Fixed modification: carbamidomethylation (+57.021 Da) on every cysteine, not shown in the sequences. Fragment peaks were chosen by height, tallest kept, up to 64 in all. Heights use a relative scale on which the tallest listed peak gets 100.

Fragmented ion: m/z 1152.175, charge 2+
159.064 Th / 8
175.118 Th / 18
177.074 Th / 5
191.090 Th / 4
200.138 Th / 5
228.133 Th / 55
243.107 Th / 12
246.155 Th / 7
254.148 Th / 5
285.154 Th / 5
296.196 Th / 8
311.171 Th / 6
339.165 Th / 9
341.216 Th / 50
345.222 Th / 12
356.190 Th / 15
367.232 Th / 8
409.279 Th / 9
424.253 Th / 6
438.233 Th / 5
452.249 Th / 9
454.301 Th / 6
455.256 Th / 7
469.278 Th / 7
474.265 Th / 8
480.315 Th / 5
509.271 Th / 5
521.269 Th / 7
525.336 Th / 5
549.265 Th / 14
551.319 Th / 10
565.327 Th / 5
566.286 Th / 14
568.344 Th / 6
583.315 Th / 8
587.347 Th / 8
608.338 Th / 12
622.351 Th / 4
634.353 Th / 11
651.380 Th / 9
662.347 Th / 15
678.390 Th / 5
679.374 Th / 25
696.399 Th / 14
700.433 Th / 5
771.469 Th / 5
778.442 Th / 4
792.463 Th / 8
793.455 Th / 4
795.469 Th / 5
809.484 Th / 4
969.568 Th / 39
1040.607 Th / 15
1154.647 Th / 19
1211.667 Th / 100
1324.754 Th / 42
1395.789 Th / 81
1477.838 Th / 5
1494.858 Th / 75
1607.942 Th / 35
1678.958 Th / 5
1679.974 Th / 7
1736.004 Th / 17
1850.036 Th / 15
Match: LNLLNGAIVAIGNAPTALLEVAR
Match confidence: very strong
Other contenders: -
Modifications: none
Chemical formula: C103H179N29O30
Theoretical neutral mass: 2302.3373 Da
Share of listed intensity explained: 78%
Backbone bonds with an ion: 19 of 22
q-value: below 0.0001
Protein match: Cobalt-precorrin-8X methylmutase (cbiC, A0A0K2GAX8)
Precursor neutral mass: 2302.335 Da
Residues the ladder does not order: L1-N2, G6-A7, P15-T16
Peak assignments:
- y1, 175.118
- a2, 200.138
- b2, 228.133
- NGA internal, 243.107
- y2, 246.155
- LNG internal, 285.154
- b3, 341.216
- y3, 345.222
- LNGA internal, 356.190
- b4, 454.301
- NLLN internal, 455.256
- y4, 474.265
- b5-NH3, 551.319
- b5, 568.344
- y5, 587.347
- b6-NH3, 608.338
- b7-H2O, 678.390
- b7-NH3, 679.374
- b7, 696.399
- y6, 700.433
- y7, 771.469
- b8-NH3, 792.463
- y16-H2O++, 795.469
- b8, 809.484
- y9, 969.568
- y10, 1040.607
- y11, 1154.647
- y12, 1211.667
- y13, 1324.754
- y14, 1395.789
- y15-NH3, 1477.838
- y15, 1494.858
- y16, 1607.942
- y18, 1736.004
- y19, 1850.036

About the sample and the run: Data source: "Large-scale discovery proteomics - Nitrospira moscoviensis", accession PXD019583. Sample: Nitrospira moscoviensis. Conditions of this sample: run type: fraction series; strain: M-1; genome: NZ_CP011801.1; material: cells; medium: NOB mineral salts medium with nitrite; setting: membrane bioreactor, steady state; extract: soluble protein fraction, high pH reversed-phase fractionated; fraction: high pH fraction 8. Protease: trypsin. Note that the instrument was Q Exactive.